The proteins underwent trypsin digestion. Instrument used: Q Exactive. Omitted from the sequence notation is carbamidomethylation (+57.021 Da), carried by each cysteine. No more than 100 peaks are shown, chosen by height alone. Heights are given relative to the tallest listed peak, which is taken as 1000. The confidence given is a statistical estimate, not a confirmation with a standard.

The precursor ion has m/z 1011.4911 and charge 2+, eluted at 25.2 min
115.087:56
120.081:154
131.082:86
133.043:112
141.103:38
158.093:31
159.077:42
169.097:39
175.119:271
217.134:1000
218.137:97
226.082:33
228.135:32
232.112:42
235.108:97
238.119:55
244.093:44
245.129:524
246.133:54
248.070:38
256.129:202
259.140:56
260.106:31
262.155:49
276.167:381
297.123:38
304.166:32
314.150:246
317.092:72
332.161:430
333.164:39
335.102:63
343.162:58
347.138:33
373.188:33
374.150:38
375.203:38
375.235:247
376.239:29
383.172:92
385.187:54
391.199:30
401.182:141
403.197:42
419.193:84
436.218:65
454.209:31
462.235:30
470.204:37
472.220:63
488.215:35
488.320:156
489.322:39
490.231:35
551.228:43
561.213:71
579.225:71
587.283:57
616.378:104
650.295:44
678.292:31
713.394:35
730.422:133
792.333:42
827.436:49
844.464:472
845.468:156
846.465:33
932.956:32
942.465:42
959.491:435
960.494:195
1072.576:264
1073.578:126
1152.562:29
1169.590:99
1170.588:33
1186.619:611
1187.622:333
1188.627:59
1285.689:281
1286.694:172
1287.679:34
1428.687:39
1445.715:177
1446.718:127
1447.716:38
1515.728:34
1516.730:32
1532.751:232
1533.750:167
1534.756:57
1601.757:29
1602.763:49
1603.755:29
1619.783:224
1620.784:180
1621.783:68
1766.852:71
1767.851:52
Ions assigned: 217.13 (int(PF-CO)), 1186.62 (y(10)+), 245.13 (int(PF)), 844.46 (y(7)+), 959.49 (y(8)+), 332.16 (int(PFS)), 276.17 (y(2)+), 1187.62 (y(10)+ isotope), 1285.69 (y(11)+), 175.12 (y(1)+), 1072.58 (y(9)+), 375.24 (y(3)+), 314.15 (int(PFS-H2O)), 1532.75 (y(13)+), 1619.78 (y(14)+), 256.13 (b(3)+), 960.49 (y(8)+ isotope), 1620.78 (y(14)+ isotope), 1445.72 (y(12)+), 1286.69 (y(11)+ isotope), 1533.75 (y(13)+ isotope), 845.47 (y(7)+ isotope), 488.32 (y(4)+), 120.08 (imm F), 730.42 (y(6)+), 1446.72 (y(12)+ isotope), 1073.58 (y(9)+ isotope), 133.04 (imm C(cam)), 616.38 (y(5)+), 1169.59 (y(10)-NH3+), 235.11 (int(FS)), 218.14 (int(PF-CO) isotope), 131.08 (a(2)+), 419.19 (int(PFSS)), 317.09 (int(SSC-H2O)), 579.23 (int(PFSSC)), 1766.85 (y(15)+), 1621.78 (y(14)+ 2nd isotope), 335.10 (int(SSC)), 472.22 (b(5)-H2O+), 1188.63 (y(10)+ 2nd isotope), 343.16 (int(NLD)), 1534.76 (y(13)+ 2nd isotope), 259.14 (y(2)-NH3+), 238.12 (b(3)-H2O+), 246.13 (int(PF) isotope), 385.19 (b(4)-H2O+), 1767.85 (y(15)+ isotope), 827.44 (y(7)-NH3+), 1602.76 (y(14)-NH3+), 403.20 (b(4)+), 232.11 (int(CV-CO)), 159.08 (b(2)+), 942.47 (y(8)-NH3+), 169.10 (int(AP)), 333.16 (int(PFS) isotope), 1428.69 (y(12)-NH3+), 489.32 (y(4)+ isotope), 374.15 (int(CVN)), 375.20 (a(4)+), 248.07 (int(SC)), 141.10 (int(AP-CO)), 1447.72 (y(12)+ 2nd isotope), 490.23 (b(5)+), 713.39 (y(6)-NH3+), 1515.73 (y(13)-NH3+), 347.14 (int(SCV)), 1170.59 (y(10)-NH3+ isotope), 846.47 (y(7)+ 2nd isotope), 1516.73 (y(13)-NH3+ isotope), 228.14 (a(3)+), 678.29 (int(PFSSCV)), 260.11 (int(CV)), 158.09 (y(1)-NH3+), 462.24 (a(5)+), 376.24 (y(3)+ isotope), 1603.76 (y(14)-NH3+ isotope)
Candidates:
#1 SAPFSSCVNLDNNQLVTR	almost certain, 99%
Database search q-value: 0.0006